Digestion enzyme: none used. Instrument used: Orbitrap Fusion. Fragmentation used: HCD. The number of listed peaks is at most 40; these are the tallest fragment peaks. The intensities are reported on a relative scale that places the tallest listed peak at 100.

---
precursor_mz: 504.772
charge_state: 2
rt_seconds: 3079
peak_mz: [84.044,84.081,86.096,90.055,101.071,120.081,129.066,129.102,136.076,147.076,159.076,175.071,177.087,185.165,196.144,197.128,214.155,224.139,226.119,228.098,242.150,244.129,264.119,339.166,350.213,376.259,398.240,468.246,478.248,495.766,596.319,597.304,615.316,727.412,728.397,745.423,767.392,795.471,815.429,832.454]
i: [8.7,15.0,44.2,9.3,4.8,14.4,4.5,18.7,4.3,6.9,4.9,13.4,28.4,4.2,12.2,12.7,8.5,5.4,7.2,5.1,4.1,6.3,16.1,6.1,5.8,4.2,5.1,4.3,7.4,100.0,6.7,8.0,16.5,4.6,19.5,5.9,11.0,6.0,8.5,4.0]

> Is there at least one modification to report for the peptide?
No reportable modification.

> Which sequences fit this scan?
QLDKFISSA
Reliability: 0.99
Other candidates: none

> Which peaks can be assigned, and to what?
495.766: precursor-H2O(2+), 86.096: imm L/I, 177.087: y2, 728.397: b6-NH3, 615.316: b5-NH3, 264.119: y3, 84.081: imm K-NH3, 120.081: imm F, 175.071: int. SS, 767.392: y7, 90.055: y1, 84.044: imm Q-NH3, 214.155: a2, 815.429: b7-NH3, 147.076: int. SS-CO, 244.129: int. DK, 339.166: b3-H2O, 745.423: b6, 224.139: b2-H2O, 159.076: y2-H2O, 101.071: a1, 727.412: b6-H2O, 468.246: b4-NH3, 242.150: b2, 832.454: b7

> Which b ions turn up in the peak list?
b2, b6 and b7.

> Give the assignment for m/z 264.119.
m/z 264.119 is assigned as y3, that is, the last 3 residues (SSA), charge 1+.

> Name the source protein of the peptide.
Coiled-coil domain-containing protein 106 (CCDC106, Q9BWC9), residues 92 to 100.

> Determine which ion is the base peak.
m/z 495.766, ion precursor-H2O(2+), the whole peptide after loss of water.